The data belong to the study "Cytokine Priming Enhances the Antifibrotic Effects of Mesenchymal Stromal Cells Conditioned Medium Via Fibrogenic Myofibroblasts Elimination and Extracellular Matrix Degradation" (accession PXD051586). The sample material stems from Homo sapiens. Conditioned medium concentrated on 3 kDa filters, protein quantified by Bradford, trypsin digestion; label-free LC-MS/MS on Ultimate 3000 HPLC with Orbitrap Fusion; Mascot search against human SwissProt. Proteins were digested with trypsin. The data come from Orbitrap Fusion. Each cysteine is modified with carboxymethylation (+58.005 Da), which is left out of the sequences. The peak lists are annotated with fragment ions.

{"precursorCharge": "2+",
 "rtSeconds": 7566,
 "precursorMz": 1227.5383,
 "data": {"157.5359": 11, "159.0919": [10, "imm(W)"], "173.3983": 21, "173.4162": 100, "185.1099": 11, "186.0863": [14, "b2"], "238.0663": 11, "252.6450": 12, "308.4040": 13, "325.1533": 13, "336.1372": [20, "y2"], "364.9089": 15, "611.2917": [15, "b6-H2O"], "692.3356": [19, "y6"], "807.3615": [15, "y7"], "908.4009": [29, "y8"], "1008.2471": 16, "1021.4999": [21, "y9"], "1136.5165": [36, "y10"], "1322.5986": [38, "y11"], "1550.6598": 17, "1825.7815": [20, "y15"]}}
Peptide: GQWGTVCDNLWDLTDASVVCR (90%)
Modifications: only the fixed ones
Formula: C104H156N28O37S2
Share of listed intensity explained: 50%
Bonds covered: 9 of 20
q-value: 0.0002
Protein: Galectin-3-binding protein (LGALS3BP, Q08380)
Location: 43-63
Protein's organism: Homo sapiens
Observed mass: 2453.062 Da